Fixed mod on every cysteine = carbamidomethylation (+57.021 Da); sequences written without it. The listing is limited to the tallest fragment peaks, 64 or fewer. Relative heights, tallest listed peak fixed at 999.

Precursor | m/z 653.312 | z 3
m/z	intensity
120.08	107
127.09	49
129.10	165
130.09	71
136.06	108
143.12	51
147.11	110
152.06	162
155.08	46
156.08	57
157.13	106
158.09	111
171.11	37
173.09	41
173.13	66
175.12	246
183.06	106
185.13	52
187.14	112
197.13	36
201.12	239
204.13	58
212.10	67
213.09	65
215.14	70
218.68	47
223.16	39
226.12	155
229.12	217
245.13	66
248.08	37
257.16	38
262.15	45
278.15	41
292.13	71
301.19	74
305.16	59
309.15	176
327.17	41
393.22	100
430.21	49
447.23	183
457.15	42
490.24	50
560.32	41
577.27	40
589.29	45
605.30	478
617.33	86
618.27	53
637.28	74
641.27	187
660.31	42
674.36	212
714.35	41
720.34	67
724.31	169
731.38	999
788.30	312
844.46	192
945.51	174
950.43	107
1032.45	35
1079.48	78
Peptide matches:
1) ALM(ox)HGDM(ox)PQTIGGGIGQSR, 99%
PTMs: oxidation on M3 and oxidation on M7
Theoretical neutral mass: 1956.9146 Da
Explained intensity: 55%
Species: Proteus mirabilis
Residues whose order the peaks leave open: A1-L2, M3-D6, P8-Q9, G16-Q17
Fragment assignments:
- y1 +R, 175.12
- y2 +S, 262.15
- y4 +GQ, 447.23
- y5 +I, 560.32
- y6 +G, 617.33
- y7 +G, 674.36
- y8 +G, 731.38
- y9 +I, 844.46
- y10 +T, 945.51
- b2 +AL, 185.13
- b6, 641.27
- b7 +M(ox), 788.30
- y1-NH3, 158.09
- y2-NH3, 245.13
- y4-NH3, 430.21
- y8-NH3, 714.35
- b6-CH4SO, 577.27
- b7-CH4SO, 724.31
- a2, 157.13
- internal IG-CO, 143.12
- internal IG, 171.11
- internal TI-CO, 187.14
- internal TI-H2O, 197.13
- internal TI, 215.14
- internal PQ, 226.12
- internal PQT-H2O, 309.15
- internal PQT, 327.17
- internal M(ox)HGD, 457.15

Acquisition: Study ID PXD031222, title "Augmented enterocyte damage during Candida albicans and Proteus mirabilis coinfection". The study covers Candida albicans and Proteus mirabilis HI4320. Recorded for this sample: strain: HI4320; medium: KBM cell culture medium; treatment: none (unconditioned medium); time: 5 h. The protein sample was treated with trypsin for digestion. The peptides were measured on Q Exactive HF.